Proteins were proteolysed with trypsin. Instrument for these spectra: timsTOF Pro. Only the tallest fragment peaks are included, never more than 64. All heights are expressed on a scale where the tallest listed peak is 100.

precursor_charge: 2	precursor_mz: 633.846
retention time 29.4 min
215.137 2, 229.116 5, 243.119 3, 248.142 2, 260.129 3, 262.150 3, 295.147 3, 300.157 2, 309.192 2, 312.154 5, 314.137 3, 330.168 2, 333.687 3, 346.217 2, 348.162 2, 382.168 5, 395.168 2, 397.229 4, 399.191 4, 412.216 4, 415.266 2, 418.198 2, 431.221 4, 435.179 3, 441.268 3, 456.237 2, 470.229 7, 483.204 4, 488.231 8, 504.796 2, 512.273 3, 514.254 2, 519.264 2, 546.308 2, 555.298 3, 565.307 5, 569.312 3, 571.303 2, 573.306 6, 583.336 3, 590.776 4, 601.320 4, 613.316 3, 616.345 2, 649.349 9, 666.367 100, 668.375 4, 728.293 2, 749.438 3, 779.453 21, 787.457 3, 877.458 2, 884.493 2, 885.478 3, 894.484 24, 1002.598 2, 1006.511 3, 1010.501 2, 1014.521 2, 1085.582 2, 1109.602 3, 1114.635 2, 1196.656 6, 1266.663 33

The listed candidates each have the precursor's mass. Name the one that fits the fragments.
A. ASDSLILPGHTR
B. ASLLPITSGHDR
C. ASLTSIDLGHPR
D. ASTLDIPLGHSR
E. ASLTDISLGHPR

Option: D; peptide: ASTLDIPLGHSR. The counts of b and y ions that match are 0 for A, 0 for B, 1 for C, 10 for D and 6 for E.

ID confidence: very high
Labelled peaks: int(TL) at 215.137; int(LD) at 229.116; b3 at 260.129; y2 at 262.150; int(TLD-18) at 312.154; int(TLD) at 330.168; y6^2 at 333.687; y4 at 456.237; b5-18 at 470.229; b5 at 488.231; y5 at 569.312; b6 at 601.320; y6-17 at 649.349; y6 at 666.367; y7 at 779.453; y8-17 at 877.458; y8 at 894.484